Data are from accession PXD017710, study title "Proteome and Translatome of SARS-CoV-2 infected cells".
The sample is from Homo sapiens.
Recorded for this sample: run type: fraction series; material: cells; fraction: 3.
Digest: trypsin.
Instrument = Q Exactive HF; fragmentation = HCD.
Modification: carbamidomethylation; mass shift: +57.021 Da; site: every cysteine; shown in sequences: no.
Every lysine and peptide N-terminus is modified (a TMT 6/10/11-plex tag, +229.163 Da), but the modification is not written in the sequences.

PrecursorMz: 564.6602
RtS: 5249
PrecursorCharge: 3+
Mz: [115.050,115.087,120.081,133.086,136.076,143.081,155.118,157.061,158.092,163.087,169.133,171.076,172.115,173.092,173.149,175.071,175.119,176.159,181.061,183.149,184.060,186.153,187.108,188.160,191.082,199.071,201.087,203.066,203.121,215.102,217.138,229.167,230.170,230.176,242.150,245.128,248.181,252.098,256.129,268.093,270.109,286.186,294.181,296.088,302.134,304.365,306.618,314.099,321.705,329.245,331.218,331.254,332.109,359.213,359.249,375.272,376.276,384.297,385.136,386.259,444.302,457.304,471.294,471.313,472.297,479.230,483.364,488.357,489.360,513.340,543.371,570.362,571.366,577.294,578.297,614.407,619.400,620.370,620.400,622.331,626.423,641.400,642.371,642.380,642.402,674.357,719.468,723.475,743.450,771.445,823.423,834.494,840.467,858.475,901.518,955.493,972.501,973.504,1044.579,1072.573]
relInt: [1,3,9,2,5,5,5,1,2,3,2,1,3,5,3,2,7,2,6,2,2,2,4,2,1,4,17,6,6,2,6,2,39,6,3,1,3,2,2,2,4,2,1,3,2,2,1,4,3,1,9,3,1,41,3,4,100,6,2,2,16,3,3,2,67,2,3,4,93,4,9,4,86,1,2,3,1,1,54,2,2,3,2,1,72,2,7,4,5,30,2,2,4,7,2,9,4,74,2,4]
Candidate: EIVAESDVMLK (prob. 99%)
PTMs: only the fixed ones | Calculated mass: 1690.9581 Da | Precursor error: +0.4 ppm | Share of listed intensity explained: 80% | Protein: Cytosolic 5'-nucleotidase 3A (NT5C3A, Q9H0P0) | Protein positions: 172-182 | Residues whose order the peaks leave open: none
Peak annotations:
173.092	AE-CO internal
175.071	SD-CO internal
187.108	DV-CO internal
201.087	AE internal
203.066	SD internal
215.102	DV internal
230.170	cleaved tag
302.134	SDV internal
314.099	ESD-H2O internal
331.218	a(1)
332.109	ESD internal
359.213	b(1)
359.249	y(1)-NH3
376.276	y(1)
444.302	a(2)
472.297	b(2)
489.360	y(2)
543.371	a(3)
571.366	b(3)
614.407	a(4)
620.400	y(3)
642.402	b(4)
719.468	y(4)
743.450	a(5)
771.445	b(5)
834.494	y(5)
840.467	b(6)-H2O
858.475	b(6)
955.493	b(7)-H2O
973.504	b(7)
1044.579	a(8)
1072.573	b(8)